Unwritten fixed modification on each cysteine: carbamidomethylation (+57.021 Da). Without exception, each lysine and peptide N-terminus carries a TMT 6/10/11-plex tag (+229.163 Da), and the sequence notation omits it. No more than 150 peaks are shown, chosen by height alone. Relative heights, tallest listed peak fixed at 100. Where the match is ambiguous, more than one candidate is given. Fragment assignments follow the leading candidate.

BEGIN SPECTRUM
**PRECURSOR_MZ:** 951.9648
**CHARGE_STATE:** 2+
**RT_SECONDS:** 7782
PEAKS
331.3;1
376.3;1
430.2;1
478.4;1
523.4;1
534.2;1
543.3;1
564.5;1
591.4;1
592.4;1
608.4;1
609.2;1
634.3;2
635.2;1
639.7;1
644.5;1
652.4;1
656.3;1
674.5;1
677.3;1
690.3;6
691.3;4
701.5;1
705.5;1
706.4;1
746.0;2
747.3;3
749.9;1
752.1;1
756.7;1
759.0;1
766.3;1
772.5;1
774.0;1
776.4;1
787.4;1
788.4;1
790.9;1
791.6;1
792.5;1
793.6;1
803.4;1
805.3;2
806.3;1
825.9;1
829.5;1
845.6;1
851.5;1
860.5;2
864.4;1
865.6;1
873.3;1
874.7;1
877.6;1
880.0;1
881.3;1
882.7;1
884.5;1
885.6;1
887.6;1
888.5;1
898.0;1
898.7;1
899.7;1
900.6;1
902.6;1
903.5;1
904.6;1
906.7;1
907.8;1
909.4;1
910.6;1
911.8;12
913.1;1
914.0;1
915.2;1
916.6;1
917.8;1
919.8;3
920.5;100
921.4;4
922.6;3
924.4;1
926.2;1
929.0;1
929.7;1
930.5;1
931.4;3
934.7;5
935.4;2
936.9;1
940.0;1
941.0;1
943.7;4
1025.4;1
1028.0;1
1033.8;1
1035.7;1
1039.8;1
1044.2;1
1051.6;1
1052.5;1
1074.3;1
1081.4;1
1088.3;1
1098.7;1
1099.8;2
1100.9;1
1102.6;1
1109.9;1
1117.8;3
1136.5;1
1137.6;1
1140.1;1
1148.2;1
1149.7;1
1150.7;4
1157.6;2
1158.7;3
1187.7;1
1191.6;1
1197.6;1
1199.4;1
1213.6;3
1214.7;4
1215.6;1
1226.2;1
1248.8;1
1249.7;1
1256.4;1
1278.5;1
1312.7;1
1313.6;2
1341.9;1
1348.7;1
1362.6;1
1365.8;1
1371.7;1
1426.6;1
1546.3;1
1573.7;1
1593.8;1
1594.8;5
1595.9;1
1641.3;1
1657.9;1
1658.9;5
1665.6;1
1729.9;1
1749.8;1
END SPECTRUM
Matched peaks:
ion	m/z
y6	690.3
b8	1213.6
First choice: TFLNM(ox)FVDSNQDAR
Conf.: strong, 90%
Mass error: +0.3 ppm; Intensity explained: 3%; Cleavages seen: 1 of 13; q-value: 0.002; Neutral mass: 1901.915 Da; Residues the ladder does not order: T1-D8, S9-R14

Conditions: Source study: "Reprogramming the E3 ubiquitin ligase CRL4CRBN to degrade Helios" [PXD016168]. Sampled organism(s): Homo sapiens. The proteins were cleaved with trypsin. The instrument in this experiment was Orbitrap Fusion Lumos; ions were fragmented by CID. Low-resolution MS/MS; allow 0.5 m/z on fragment masses.